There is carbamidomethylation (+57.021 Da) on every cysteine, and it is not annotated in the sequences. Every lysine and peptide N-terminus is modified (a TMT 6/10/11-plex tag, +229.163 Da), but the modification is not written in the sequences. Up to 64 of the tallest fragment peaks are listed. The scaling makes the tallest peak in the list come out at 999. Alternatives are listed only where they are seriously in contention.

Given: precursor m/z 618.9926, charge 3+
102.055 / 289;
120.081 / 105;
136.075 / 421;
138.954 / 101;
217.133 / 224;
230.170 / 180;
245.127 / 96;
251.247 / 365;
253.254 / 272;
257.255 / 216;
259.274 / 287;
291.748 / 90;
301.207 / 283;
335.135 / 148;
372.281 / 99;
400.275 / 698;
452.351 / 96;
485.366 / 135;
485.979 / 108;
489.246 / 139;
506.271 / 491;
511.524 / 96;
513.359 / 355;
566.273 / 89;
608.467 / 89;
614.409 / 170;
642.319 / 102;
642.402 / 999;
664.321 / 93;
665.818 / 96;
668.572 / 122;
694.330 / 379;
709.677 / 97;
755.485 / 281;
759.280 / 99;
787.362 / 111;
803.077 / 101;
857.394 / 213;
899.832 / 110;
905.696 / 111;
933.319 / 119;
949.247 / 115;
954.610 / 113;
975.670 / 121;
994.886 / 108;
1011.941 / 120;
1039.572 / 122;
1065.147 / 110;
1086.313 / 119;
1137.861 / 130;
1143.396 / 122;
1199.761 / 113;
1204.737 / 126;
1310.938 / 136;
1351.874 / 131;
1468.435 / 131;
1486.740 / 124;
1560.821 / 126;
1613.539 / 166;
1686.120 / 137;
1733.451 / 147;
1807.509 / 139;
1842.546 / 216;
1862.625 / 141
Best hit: AVIELENYGMPFSR
P(correct): 0.99
Modifications: only the fixed ones | Monoisotopic mass: 1853.9549 Da | Error: +0.6 ppm | Explained intensity: 47% | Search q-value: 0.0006 | Stretches of unproven order: E6-N7, G9-M10, P11-R14
Peak assignments: b4 (642.402), b2 (400.275), y4 (506.271), immonium Y (136.075), y6 (694.330), b3 (513.359), immonium E (102.055), b1 (301.207), b5 (755.485), y7 (857.394), tag ion (230.170), a4 (614.409), internal NYG (335.135), y4-NH3 (489.246), a3 (485.366), immonium F (120.081), a2 (372.281), y2-NH3 (245.127)

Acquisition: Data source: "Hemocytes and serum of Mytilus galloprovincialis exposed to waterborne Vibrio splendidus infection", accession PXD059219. Sampled organism(s): Mytilus galloprovincialis. Sample details: run type: fraction series; material: hemocytes; tmt mix: 5 control and 5 Vibrio splendidus infected pools; fraction: high pH fraction 5. Cleavage enzyme: trypsin. The instrument was LTQ Orbitrap Elite.